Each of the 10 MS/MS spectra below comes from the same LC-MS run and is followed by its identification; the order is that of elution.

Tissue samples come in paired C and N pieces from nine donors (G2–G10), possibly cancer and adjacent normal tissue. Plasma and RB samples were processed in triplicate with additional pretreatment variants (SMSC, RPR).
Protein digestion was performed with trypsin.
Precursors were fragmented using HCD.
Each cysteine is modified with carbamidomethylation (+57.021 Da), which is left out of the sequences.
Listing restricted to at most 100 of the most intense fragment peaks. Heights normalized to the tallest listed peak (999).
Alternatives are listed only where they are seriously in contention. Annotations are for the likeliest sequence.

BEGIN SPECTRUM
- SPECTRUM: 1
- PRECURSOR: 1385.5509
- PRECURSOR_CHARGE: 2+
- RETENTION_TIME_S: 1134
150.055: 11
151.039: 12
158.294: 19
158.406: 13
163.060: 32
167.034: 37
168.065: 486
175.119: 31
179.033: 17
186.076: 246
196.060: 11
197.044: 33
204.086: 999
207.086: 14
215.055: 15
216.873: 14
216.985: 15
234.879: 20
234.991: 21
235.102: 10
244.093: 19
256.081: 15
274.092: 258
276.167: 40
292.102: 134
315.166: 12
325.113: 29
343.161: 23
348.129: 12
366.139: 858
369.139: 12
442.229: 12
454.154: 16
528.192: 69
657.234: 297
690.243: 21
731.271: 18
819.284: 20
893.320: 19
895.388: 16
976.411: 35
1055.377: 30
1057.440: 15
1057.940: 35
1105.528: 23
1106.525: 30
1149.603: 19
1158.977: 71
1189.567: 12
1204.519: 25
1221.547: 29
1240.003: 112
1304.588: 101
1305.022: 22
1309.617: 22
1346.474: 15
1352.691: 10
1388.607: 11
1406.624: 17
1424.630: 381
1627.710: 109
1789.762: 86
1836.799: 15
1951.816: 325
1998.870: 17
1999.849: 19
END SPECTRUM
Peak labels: 175.119 y1 | 276.167 y2 | 1106.525 y10 | 244.093 b3 | 343.161 b4 | 442.229 b5 | 315.166 a4 | 168.065 HexNAc-2H2O oxonium | 186.076 HexNAc-H2O oxonium | 204.086 HexNAc oxonium | 274.092 NeuAc-H2O oxonium | 292.102 NeuAc oxonium | 366.139 HexHexNAc oxonium | 528.192 Hex2HexNAc oxonium | 657.234 HexHexNAcNeuAc oxonium | 895.388 Y3++ | 976.411 Y4++ | 1057.440 Y5++ | 1221.547 Y0 | 1424.630 Y1 | 1627.710 Y2 | 1789.762 Y3 | 1951.816 Y4 | 1057.940 Y5++ isotope
Likeliest peptide: DAGVVCTN(HexNAc3Hex4NeuAc1)ETR
How sure: fairly confident, 90%

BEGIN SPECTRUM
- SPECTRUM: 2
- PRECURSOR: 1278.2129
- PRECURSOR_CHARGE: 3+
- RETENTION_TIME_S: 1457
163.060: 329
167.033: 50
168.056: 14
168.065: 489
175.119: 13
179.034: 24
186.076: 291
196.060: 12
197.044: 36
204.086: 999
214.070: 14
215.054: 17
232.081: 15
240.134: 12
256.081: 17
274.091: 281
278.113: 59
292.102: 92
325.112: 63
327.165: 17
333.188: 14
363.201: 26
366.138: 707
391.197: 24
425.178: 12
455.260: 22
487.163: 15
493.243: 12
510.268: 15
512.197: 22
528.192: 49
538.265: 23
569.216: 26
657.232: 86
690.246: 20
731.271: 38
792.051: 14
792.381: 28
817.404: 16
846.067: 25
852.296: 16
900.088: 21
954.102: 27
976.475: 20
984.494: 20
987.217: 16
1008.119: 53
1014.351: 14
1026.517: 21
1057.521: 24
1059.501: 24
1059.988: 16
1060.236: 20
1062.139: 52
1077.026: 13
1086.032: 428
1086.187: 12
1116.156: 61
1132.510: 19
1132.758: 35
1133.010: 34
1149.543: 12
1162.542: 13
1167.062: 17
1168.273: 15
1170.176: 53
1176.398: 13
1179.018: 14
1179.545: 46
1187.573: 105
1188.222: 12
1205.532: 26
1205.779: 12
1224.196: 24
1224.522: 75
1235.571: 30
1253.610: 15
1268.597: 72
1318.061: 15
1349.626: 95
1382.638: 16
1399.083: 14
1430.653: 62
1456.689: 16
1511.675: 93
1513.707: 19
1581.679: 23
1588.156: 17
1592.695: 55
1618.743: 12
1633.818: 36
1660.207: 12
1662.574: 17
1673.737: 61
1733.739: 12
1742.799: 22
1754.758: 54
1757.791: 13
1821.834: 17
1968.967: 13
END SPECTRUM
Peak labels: 175.119 y1 | 333.188 y3 | 976.475 y9 | 278.113 b3 | 391.197 b4 | 538.265 b5 | 363.201 a4 | 510.268 a5 | 168.065 HexNAc-2H2O oxonium | 186.076 HexNAc-H2O oxonium | 204.086 HexNAc oxonium | 366.138 HexHexNAc oxonium | 528.192 Hex2HexNAc oxonium | 792.051 Y2+++ | 846.067 Y3+++ | 900.088 Y4+++ | 954.102 Y5+++ | 984.494 Y0++ | 1086.032 Y1++ | 1187.573 Y2++ | 1268.597 Y3++ | 1349.626 Y4++ | 1430.653 Y5++ | 327.165 PTQ internal | 455.260 PTQK internal | 792.381 Y2+++ isotope
Likeliest peptide: GGYIFPTQKPNTTTEASR plus an N-glycan near 1865 Da; its composition is open
How sure: fairly confident, 90%

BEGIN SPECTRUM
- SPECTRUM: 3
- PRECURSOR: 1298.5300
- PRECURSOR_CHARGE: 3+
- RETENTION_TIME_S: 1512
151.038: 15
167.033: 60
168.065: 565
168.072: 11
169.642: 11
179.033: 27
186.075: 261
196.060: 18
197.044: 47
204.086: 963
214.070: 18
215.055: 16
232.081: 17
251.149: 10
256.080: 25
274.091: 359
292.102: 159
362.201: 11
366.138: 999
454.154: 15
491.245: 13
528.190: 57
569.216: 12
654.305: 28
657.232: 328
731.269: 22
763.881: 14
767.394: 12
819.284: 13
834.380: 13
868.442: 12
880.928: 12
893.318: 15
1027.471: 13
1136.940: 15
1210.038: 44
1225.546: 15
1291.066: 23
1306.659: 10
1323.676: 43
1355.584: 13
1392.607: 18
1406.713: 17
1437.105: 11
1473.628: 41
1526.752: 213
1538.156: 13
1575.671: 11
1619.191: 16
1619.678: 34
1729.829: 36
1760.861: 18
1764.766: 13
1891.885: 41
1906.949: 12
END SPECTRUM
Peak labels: 362.201 y3 | 491.245 y4 | 654.305 y5 | 767.394 y6 | 868.442 y7 | 168.065 HexNAc-2H2O oxonium | 186.075 HexNAc-H2O oxonium | 204.086 HexNAc oxonium | 274.091 NeuAc-H2O oxonium | 292.102 NeuAc oxonium | 366.138 HexHexNAc oxonium | 528.190 Hex2HexNAc oxonium | 657.232 HexHexNAcNeuAc oxonium | 763.881 Y1++ | 1027.471 Y4++ | 1323.676 Y0 | 1526.752 Y1 | 1729.829 Y2 | 1891.885 Y3
Likeliest peptide: IVN(HexNAc5Hex6NeuAc2)ETLYENTK
How sure: fairly confident, 90%

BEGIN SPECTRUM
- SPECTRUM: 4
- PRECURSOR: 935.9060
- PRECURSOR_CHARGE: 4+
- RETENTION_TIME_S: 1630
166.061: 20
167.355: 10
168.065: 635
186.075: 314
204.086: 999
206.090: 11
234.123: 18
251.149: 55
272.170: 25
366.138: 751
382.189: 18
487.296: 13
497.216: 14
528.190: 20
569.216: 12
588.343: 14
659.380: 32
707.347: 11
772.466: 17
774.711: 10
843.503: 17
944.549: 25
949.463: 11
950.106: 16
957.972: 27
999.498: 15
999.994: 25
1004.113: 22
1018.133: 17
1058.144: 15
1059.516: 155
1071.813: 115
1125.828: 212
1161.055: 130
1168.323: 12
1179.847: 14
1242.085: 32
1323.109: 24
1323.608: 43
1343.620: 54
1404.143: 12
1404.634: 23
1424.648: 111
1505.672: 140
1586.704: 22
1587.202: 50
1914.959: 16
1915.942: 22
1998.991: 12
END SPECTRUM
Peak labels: 272.170 y2 | 487.296 y4 | 588.343 y5 | 659.380 y6 | 772.466 y7 | 843.503 y8 | 944.549 y9 | 251.149 b2 | 382.189 b3 | 497.216 b4 | 168.065 HexNAc-2H2O oxonium | 186.075 HexNAc-H2O oxonium | 204.086 HexNAc oxonium | 366.138 HexHexNAc oxonium | 528.190 Hex2HexNAc oxonium | 957.972 Y0++ | 1059.516 Y1++ | 1161.055 Y2++ | 1242.085 Y3++ | 1323.109 Y4++ | 1404.143 Y5++ | 1914.959 Y0 | 1323.608 Y4++ isotope | 1404.634 Y5++ isotope
Likeliest peptide: IHMDCSN(HexNAc5Hex5)LTALATSKPR
How sure: fairly confident, 90%

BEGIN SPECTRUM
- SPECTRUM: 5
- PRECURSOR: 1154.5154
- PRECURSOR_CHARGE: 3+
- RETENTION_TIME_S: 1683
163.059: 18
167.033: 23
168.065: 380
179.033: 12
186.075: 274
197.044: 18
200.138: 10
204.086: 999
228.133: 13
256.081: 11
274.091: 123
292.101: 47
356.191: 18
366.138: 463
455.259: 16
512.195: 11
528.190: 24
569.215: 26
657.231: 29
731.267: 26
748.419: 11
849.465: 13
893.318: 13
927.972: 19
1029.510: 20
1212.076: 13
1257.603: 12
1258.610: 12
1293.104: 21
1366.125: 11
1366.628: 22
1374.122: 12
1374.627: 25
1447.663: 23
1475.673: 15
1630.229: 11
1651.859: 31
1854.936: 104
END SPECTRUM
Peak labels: 748.419 y7 | 849.465 y8 | 228.133 b2 | 356.191 b3 | 455.259 b4 | 200.138 a2 | 168.065 HexNAc-2H2O oxonium | 186.075 HexNAc-H2O oxonium | 204.086 HexNAc oxonium | 366.138 HexHexNAc oxonium | 512.195 HexHexNAcFuc oxonium | 528.190 Hex2HexNAc oxonium | 927.972 Y1++ | 1029.510 Y2++ | 1651.859 Y0 | 1854.936 Y1
Likeliest peptide: NLQVYNATSNSLTVK, glycosylated (about 1810 Da of glycan, composition uncertain)
How sure: fairly confident, 90%

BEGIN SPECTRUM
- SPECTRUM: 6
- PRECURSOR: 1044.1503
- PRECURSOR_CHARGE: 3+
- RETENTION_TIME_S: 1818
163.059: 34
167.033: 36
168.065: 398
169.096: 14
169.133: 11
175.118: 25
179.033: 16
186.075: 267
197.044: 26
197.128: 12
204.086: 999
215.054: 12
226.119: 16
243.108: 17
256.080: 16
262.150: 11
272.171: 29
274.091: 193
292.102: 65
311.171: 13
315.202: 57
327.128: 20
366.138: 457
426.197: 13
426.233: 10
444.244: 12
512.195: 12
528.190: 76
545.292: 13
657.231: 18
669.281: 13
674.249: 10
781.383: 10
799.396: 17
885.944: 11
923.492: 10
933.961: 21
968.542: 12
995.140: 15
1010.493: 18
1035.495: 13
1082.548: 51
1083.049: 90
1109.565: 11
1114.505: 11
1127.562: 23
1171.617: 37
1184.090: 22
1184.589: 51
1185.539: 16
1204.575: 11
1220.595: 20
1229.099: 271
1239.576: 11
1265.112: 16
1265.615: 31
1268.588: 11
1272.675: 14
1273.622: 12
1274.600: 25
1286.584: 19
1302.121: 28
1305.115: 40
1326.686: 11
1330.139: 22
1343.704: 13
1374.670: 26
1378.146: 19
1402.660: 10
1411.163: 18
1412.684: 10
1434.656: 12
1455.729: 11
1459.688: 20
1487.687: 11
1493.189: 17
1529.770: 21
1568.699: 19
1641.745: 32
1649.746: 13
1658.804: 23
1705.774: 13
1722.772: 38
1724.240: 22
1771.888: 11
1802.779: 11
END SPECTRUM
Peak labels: 315.202 y3 | 444.244 y4 | 545.292 y5 | 968.542 y9 | 1326.686 y13 | 1455.729 y14 | 799.396 b8 | 1114.505 b11 | 1185.539 b12 | 1286.584 b13 | 426.233 y4-H2O | 1083.049 y21-H2O++ | 327.128 b4-H2O | 426.197 b5-H2O | 669.281 b7-NH3 | 781.383 b8-H2O | 1268.588 b13-H2O | 168.065 HexNAc-2H2O oxonium | 186.075 HexNAc-H2O oxonium | 204.086 HexNAc oxonium | 366.138 HexHexNAc oxonium | 512.195 HexHexNAcFuc oxonium | 528.190 Hex2HexNAc oxonium | 1127.562 Y0++ | 1229.099 Y1++ | 1302.121 Y1+Fuc++ | 169.096 PA internal | 169.133 PV-CO internal | 197.128 PV internal | 243.108 NQ internal | 311.171 PVN internal
Likeliest peptide: ADGTVNQIEGEATPVNLTEPAK with an N-glycan of about 876 Da, composition not settled
How sure: fairly confident, 90%

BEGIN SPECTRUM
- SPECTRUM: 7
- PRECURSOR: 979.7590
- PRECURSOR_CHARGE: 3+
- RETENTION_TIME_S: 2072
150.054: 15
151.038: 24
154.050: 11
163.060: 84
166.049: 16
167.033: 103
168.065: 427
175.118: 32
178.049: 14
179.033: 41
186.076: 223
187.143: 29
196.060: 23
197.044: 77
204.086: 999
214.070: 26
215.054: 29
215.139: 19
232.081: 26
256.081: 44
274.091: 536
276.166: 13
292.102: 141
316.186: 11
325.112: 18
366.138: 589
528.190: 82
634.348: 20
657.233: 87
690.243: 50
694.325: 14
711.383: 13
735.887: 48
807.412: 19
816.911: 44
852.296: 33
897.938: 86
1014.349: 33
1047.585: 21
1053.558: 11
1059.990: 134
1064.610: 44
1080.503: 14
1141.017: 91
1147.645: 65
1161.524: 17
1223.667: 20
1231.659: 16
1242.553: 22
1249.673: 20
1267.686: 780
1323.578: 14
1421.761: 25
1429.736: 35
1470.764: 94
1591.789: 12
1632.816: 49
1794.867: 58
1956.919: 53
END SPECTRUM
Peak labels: 175.118 y1 | 276.166 y2 | 215.139 b2 | 316.186 b3 | 187.143 a2 | 168.065 HexNAc-2H2O oxonium | 186.076 HexNAc-H2O oxonium | 204.086 HexNAc oxonium | 274.091 NeuAc-H2O oxonium | 292.102 NeuAc oxonium | 366.138 HexHexNAc oxonium | 528.190 Hex2HexNAc oxonium | 634.348 Y1++ | 657.233 HexHexNAcNeuAc oxonium | 735.887 Y2++ | 816.911 Y3++ | 897.938 Y4++ | 1064.610 Y0 | 1267.686 Y1 | 1470.764 Y2 | 1632.816 Y3 | 1794.867 Y4 | 1956.919 Y5
Likeliest peptide: TLTLFN(HexNAc3Hex6NeuAc1)VTR
How sure: fairly confident, 90%

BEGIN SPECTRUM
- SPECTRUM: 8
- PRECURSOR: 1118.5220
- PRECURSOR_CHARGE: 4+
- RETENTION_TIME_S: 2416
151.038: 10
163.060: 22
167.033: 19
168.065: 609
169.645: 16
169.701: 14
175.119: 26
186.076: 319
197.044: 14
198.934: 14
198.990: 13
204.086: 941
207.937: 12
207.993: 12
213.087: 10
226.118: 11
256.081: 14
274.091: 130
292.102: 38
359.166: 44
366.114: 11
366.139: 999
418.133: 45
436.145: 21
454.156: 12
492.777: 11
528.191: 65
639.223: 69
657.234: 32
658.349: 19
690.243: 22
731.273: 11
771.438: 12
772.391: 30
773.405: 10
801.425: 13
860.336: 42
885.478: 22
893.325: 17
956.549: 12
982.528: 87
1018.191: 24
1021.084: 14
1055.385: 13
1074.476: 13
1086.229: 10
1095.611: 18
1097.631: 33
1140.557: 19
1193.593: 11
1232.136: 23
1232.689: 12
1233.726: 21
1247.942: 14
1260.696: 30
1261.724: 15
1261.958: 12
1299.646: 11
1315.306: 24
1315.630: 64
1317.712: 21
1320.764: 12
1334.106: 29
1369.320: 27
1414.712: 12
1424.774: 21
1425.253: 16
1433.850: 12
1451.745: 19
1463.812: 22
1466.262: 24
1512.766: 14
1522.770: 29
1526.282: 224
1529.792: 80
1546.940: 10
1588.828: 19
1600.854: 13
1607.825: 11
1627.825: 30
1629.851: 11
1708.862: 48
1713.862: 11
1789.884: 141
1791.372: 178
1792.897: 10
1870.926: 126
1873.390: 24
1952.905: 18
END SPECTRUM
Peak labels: 175.119 y1 | 359.166 b3 | 658.349 b6 | 771.438 b7 | 885.478 b8 | 492.777 b9++ | 1097.631 b10 | 1260.696 b11 | 1317.712 b12 | 1529.792 b14 | 1512.766 b14-NH3 | 168.065 HexNAc-2H2O oxonium | 186.076 HexNAc-H2O oxonium | 204.086 HexNAc oxonium | 366.139 HexHexNAc oxonium | 528.191 Hex2HexNAc oxonium | 1193.593 Y4+++ | 1526.282 Y1++ | 1627.825 Y2++ | 1708.862 Y3++ | 1789.884 Y4++ | 213.087 PD internal
Likeliest peptide: RSDSVILNVLYGPDAPTISPLNTSYR carrying about 1623 Da of N-glycan of unsettled composition
How sure: fairly confident, 90%

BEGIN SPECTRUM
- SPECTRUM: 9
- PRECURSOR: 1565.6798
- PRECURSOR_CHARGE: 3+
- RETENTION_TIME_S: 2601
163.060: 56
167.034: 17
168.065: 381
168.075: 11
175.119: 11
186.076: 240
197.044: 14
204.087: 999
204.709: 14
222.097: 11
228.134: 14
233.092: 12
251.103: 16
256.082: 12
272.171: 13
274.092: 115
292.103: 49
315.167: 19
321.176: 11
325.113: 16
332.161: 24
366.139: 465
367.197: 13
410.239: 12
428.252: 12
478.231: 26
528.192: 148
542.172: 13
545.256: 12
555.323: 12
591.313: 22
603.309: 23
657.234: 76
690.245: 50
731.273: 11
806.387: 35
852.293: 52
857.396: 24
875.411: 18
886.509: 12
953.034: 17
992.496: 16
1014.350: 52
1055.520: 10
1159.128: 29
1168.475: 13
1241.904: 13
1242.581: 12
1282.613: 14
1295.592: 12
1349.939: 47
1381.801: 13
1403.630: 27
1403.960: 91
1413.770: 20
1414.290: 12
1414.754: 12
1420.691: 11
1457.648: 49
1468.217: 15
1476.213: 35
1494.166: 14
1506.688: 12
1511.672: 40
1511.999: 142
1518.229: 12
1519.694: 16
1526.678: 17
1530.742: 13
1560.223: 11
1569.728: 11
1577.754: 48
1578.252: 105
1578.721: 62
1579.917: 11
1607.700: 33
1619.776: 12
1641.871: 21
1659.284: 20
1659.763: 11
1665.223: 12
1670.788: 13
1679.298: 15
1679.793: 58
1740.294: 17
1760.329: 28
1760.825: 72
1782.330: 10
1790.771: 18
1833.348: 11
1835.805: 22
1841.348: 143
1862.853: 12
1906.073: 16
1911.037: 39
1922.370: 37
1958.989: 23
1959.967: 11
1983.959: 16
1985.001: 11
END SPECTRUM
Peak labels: 321.176 y3 | 603.309 y6 | 1530.742 y14 | 251.103 b2 | 478.231 b4 | 591.313 b5 | 1055.520 b9 | 233.092 b2-H2O | 332.161 b3-H2O | 168.065 HexNAc-2H2O oxonium | 186.076 HexNAc-H2O oxonium | 204.087 HexNAc oxonium | 366.139 HexHexNAc oxonium | 528.192 Hex2HexNAc oxonium | 1476.213 Y1++ | 1577.754 Y2++ | 228.134 VQ internal | 315.167 SVQ internal | 428.252 SVQL internal | 1578.252 Y2++ isotope
Likeliest peptide: YSVQLMSFVYNLSDTHLFPNASSK plus an N-glycan near 1947 Da; its composition is open
How sure: fairly confident, 90%

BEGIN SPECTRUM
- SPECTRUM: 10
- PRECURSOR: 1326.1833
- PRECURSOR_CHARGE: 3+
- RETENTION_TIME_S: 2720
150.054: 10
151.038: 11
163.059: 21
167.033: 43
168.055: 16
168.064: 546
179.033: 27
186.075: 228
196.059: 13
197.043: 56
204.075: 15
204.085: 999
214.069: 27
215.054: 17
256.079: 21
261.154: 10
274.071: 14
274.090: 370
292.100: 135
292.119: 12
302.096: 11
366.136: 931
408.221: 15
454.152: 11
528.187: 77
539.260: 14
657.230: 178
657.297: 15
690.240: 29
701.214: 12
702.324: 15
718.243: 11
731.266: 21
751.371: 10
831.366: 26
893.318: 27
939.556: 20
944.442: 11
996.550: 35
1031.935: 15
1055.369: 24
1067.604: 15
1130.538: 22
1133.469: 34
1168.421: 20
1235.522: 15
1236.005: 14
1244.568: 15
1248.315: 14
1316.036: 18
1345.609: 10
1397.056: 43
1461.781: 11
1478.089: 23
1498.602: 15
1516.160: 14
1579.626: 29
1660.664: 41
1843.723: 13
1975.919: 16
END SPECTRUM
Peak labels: 261.154 y2 | 408.221 y3 | 539.260 y4 | 702.324 y5 | 831.366 y6 | 944.442 y7 | 1244.568 y9 | 1345.609 y10 | 302.096 b3 | 718.243 b7 | 701.214 b7-NH3 | 168.064 HexNAc-2H2O oxonium | 186.075 HexNAc-H2O oxonium | 204.085 HexNAc oxonium | 274.090 NeuAc-H2O oxonium | 292.100 NeuAc oxonium | 366.136 HexHexNAc oxonium | 528.187 Hex2HexNAc oxonium | 657.230 HexHexNAcNeuAc oxonium | 1031.935 Y0++ | 1133.469 Y1++ | 1316.036 Y3++ | 1397.056 Y4++ | 1478.089 Y5++
Likeliest peptide: DADACN(HexNAc4Hex5NeuAc1)ATNWIEYMFNK
How sure: fairly confident, 90%